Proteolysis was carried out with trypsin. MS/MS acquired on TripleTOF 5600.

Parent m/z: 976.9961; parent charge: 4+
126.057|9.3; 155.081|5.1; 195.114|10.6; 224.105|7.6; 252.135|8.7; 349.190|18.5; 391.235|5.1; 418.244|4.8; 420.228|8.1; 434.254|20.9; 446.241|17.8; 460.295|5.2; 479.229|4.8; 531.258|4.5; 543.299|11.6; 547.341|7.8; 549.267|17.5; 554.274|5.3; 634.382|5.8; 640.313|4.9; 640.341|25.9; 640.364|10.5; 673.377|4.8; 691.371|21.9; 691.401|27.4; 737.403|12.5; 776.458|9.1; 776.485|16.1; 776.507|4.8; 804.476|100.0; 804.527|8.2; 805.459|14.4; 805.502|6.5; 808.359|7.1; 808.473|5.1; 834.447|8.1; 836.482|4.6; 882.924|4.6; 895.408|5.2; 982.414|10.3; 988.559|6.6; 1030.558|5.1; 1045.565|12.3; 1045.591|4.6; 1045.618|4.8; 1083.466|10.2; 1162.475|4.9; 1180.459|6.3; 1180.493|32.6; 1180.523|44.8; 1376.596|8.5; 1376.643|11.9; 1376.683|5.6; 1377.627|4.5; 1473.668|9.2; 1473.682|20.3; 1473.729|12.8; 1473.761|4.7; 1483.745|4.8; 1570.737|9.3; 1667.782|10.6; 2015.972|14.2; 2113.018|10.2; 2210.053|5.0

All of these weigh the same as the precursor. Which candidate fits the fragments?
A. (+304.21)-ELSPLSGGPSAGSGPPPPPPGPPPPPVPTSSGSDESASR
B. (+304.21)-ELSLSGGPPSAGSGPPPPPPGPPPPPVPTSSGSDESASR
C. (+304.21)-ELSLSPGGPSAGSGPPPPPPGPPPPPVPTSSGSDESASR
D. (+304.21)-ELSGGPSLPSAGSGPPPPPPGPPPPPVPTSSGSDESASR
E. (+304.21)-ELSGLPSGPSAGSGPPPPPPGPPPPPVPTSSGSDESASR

Answer: E
Ion matches (b and y): 19 for A, 18 for B, 19 for C, 19 for D and 21 for E.

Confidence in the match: 0.99
What each peak is:
420.23 → y4
549.27 → y5
808.36 → y8
982.41 → y10
1083.47 → y11
1180.49 → y12
1376.64 → y14
1473.68 → y15
1570.74 → y16
1667.78 → y17
882.92 → y18++
2015.97 → y21
2113.02 → y22
2210.05 → y23
434.25 → b1
547.34 → b2
634.38 → b3
691.40 → b4
804.48 → b5
988.56 → b7
1045.59 → b8
531.26 → y5-H2O
1162.48 → y12-H2O
673.38 → b4-H2O
1483.75 → b14-H2O
776.49 → a5
155.08 → internal GP
195.11 → internal PP
252.14 → internal GPP
349.19 → internal GPPP
391.24 → internal PPPV
446.24 → internal PPPPG